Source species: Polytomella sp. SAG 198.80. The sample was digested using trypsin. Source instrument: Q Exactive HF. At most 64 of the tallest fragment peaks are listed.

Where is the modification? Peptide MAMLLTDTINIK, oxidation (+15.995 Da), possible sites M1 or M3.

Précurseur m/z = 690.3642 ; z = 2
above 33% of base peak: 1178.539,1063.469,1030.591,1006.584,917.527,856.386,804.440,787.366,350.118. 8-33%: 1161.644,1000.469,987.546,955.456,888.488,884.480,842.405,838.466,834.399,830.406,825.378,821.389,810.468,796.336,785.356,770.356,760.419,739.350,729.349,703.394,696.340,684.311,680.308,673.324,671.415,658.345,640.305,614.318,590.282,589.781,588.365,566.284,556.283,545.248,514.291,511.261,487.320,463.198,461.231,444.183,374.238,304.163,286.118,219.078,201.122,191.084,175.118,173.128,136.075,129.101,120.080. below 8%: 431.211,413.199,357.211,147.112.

Position of the modification: M1. Written out: M[+15.9949]AMLLTDTINIK. M1, not M3, is consistent with b2 at 219.078 and y10 at 1161.644.

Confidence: 99%
Matched peaks:
147.112: y1
374.238: y3
487.320: y4
588.365: y5
703.394: y6
804.440: y7
917.527: y8
1161.644: y10
219.078: b2
350.118: b3
463.198: b4
129.101: y1-H2O
357.211: y3-NH3
286.118: b3-CH4SO
191.084: a2
431.211: internal LTDT